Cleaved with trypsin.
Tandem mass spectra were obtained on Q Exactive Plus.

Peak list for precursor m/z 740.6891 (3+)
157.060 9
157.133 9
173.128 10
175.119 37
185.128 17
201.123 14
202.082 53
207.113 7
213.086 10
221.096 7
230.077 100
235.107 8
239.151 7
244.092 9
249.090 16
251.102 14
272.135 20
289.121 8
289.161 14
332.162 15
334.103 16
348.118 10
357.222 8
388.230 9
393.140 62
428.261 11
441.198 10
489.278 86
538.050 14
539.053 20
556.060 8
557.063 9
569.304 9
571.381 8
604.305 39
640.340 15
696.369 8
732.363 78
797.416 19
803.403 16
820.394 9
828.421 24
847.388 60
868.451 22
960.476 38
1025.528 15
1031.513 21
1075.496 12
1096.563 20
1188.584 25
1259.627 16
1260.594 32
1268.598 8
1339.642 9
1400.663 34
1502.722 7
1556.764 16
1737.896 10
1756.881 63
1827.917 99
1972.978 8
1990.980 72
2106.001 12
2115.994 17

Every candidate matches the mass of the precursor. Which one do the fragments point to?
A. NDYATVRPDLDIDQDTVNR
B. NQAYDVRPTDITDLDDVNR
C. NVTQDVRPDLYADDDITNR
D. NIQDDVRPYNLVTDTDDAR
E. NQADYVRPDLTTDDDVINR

Answer A: NDYATVRPDLDIDQDTVNR. Matched fragment ions of the b and y series: 21 for A, 4 for B, 3 for C, 2 for D and 3 for E.

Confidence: 0.99
Assignments: y1 at 175.119, y2 at 289.161, y3 at 388.230, y4 at 489.278, y5 at 604.305, y6 at 732.363, y7 at 847.388, y8 at 960.476, y9 at 1075.496, y10 at 1188.584, y12 at 1400.663, y13 at 1556.764, y14^2 at 828.421, y15 at 1756.881, y16 at 1827.917, y17 at 1990.980, y18 at 2106.001, b2 at 230.077, b3 at 393.140, b7 at 820.394, b11 at 1260.594, y2-NH3 at 272.135, y17-H2O at 1972.978, a2 at 202.082, int. TV-CO at 173.128, int. TV at 201.123, int. YA-CO at 207.113, int. PD at 213.086, int. YA at 235.107, int. DQ at 244.092, int. TVR at 357.222, int. ATVR at 428.261, int. PDLD at 441.198